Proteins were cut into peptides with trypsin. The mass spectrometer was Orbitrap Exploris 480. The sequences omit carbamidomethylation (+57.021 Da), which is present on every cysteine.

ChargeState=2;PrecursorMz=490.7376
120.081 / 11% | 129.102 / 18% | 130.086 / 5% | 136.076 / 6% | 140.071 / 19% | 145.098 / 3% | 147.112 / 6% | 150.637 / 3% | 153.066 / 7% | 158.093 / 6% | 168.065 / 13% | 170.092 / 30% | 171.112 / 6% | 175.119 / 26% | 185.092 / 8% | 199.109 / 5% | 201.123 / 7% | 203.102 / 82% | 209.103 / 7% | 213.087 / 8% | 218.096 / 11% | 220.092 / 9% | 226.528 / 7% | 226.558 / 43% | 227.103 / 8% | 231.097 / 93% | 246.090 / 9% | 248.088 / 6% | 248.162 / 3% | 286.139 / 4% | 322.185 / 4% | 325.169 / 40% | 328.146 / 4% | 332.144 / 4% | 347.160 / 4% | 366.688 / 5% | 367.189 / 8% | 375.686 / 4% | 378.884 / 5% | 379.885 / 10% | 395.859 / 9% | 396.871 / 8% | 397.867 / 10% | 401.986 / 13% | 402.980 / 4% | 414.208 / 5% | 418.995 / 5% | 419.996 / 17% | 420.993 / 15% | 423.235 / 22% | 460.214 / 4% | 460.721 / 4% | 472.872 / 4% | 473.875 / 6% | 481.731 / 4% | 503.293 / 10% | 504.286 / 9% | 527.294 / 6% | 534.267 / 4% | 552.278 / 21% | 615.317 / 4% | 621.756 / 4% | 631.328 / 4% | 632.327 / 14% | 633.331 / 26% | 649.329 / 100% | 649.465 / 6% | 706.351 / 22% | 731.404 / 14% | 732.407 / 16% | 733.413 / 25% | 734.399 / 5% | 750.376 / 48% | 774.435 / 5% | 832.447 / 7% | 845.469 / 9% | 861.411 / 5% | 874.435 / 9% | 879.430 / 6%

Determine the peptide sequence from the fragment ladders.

The neutral mass of the precursor (m/z 490.7376, 2+) is 979.461 Da.

The y series is read from the C-terminus and starts from water plus a proton (19.018):
y1 175.119: +156.101 = R
y2 322.185: +147.066 = F
y3 423.235: +101.050 = T
y4 552.278: +129.043 = E
y5 649.329: +97.051 = P
y6 750.376: +101.047 = T
y7 879.430: +129.054 = E
From the last y ion to the whole peptide (MH+): 101.04 = T

b series, read from the N-terminus, starting from a proton (1.007):
b2 231.097: +230.090 = a gap consistent with E + T, or M + V
b3 332.144: +101.047 = T

Match: TETPETFR, calculated mass 979.461 Da.

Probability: 0.99
Annotated peaks: 175.119 y1+; 322.185 y2+; 423.235 y3+; 552.278 y4+; 649.329 y5+; 325.169 y5++; 750.376 y6+; 879.430 y7+; 231.097 b2+; 332.144 b3+; 158.093 y1-NH3+; 534.267 y4-H2O+; 366.688 y6-H2O++; 861.411 y7-H2O+; 213.087 b2-H2O+; 203.102 a2+; 481.731 parent-H2O++; 171.112 int TP-CO; 199.109 int TP; 227.103 int PE; 120.081 imm. F